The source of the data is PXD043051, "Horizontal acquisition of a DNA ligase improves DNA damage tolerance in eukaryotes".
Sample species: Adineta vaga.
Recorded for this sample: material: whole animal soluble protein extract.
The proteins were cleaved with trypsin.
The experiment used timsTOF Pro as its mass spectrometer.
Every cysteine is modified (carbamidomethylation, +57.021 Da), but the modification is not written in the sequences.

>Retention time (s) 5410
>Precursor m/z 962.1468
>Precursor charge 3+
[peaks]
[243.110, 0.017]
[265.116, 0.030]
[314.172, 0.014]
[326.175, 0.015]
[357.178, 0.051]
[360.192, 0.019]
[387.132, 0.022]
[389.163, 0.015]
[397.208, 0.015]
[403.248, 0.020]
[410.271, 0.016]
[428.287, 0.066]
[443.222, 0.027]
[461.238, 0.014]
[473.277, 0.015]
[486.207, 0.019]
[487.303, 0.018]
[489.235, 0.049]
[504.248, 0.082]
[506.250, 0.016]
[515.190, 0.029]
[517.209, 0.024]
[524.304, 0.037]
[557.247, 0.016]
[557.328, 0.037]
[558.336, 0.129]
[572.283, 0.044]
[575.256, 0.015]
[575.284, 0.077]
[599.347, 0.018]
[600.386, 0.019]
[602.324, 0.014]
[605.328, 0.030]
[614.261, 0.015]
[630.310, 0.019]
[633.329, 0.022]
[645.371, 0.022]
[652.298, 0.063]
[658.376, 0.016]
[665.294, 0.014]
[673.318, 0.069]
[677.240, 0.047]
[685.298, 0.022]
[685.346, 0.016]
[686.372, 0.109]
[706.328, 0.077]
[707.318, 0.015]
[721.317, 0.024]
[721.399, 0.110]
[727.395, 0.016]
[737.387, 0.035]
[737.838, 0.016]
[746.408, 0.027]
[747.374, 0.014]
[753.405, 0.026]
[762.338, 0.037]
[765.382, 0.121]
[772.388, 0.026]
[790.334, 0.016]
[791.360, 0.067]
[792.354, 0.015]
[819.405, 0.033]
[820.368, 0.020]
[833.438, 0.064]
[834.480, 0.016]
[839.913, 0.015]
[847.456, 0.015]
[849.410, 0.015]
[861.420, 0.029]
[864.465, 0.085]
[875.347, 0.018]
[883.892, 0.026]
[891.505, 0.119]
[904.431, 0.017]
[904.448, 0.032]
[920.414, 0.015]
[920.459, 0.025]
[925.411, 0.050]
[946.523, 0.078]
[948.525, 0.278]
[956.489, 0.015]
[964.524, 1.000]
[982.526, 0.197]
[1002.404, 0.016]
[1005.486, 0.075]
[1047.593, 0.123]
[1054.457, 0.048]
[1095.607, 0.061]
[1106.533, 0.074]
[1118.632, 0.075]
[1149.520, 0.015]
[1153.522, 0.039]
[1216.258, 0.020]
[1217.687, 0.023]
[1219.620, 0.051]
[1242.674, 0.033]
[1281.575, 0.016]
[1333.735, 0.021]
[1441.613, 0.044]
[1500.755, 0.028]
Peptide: YEPVYLCEVQCPEVAVGGIYGVLNR
ID confidence: 0.99
Lower-ranked matches: none found
Modifications: only the fixed ones
Bonds covered: 15 of 24
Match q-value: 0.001
Neutral mass: 2883.419 Da
Interpreted peaks: 948.525 y(9), 558.336 y(5), 1047.593 y(10), 765.382 b(6), 891.505 y(8), 721.399 y(6), 1118.632 y(11), 652.298 b(5), 357.178 int EVQ, 925.411 b(7), 489.235 b(4), 1054.457 b(8), 1441.613 b(11), 1153.522 b(9), 524.304 y(10)^2, 737.387 a(6), 265.116 a(2), 515.190 int QCPE, 517.209 int CEVQ, 387.132 int CPE, 360.192 int PVY, 834.480 y(7), 1281.575 b(10), 397.208 int PEVA, 473.277 int PVYL, 747.374 b(6)-18, 461.238 a(4)